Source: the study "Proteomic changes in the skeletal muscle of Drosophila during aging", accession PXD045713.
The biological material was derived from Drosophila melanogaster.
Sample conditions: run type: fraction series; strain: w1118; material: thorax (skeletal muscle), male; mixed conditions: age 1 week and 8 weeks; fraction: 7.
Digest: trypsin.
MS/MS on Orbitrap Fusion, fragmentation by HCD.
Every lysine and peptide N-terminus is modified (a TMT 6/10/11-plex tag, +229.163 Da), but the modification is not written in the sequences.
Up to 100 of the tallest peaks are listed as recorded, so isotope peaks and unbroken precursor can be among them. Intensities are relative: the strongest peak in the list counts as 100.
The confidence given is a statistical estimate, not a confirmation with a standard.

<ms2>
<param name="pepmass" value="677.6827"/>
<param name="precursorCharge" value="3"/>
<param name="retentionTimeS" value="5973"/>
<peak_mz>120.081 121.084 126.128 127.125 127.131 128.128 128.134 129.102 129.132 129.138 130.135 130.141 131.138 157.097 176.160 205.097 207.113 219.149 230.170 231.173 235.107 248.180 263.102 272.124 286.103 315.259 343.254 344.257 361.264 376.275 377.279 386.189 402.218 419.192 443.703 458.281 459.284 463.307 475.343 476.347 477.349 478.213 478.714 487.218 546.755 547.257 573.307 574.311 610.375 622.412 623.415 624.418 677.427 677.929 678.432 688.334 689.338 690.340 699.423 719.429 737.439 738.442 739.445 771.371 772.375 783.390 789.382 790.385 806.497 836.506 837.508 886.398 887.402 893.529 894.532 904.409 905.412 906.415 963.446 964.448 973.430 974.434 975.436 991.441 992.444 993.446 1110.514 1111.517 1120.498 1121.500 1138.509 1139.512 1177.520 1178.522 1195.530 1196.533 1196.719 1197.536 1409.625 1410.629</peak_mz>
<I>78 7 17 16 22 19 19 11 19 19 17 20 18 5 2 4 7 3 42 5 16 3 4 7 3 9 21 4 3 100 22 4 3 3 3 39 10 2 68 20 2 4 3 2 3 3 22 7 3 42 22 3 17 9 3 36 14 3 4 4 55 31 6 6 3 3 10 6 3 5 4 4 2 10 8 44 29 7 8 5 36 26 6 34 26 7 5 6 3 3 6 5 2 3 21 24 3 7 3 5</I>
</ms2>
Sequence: IDDDTDSFGVDFVK (99%)
Chemical formula: C85[13C]8H141N17[15N]2O31
Precursor mass error: +0.6 ppm
Intensity explained: 94%
Species: Drosophila melanogaster
Stretches of unproven order: none
Fragment assignments:
  120.08 immonium F
  121.08 immonium F isotope
  126.13 reporter
  127.13 reporter
  127.13 reporter
  128.13 reporter
  128.13 reporter
  129.10 int(GV-CO)
  129.13 reporter
  129.14 reporter
  130.14 reporter
  130.14 reporter
  131.14 reporter
  157.10 int(GV)
  205.10 int(FG)
  207.11 int(SF-CO)
  230.17 tag ion
  231.17 tag ion isotope
  235.11 int(SF)
  263.10 int(DF)
  272.12 int(GVD)
  315.26 a1
  343.25 b1
  344.26 b1 isotope
  376.28 y1
  377.28 y1 isotope
  419.19 int(FGVD)
  458.28 b2
  459.28 b2 isotope
  475.34 y2
  476.35 y2 isotope
  477.35 y2 2nd isotope
  573.31 b3
  574.31 b3 isotope
  622.41 y3
  623.42 y3 isotope
  624.42 y3 2nd isotope
  688.33 b4
  689.34 b4 isotope
  690.34 b4 2nd isotope
  719.43 y4-H2O
  737.44 y4
  738.44 y4 isotope
  739.45 y4 2nd isotope
  771.37 b5-H2O
  772.38 b5-H2O isotope
  789.38 b5
  790.39 b5 isotope
  836.51 y5
  837.51 y5 isotope
  886.40 b6-H2O
  887.40 b6-H2O isotope
  893.53 y6
  894.53 y6 isotope
  904.41 b6
  905.41 b6 isotope
  906.42 b6 2nd isotope
  963.45 a7
  964.45 a7 isotope
  973.43 b7-H2O
  974.43 b7-H2O isotope
  975.44 b7-H2O 2nd isotope
  991.44 b7
  992.44 b7 isotope
  993.45 b7 2nd isotope
  1110.51 a8
  1111.52 a8 isotope
  1120.50 b8-H2O
  1121.50 b8-H2O isotope
  1138.51 b8
  1139.51 b8 isotope
  1177.52 b9-H2O
  1178.52 b9-H2O isotope
  1195.53 b9
  1196.53 b9 isotope
  1197.54 b9 2nd isotope
  1409.63 b11
  1410.63 b11 isotope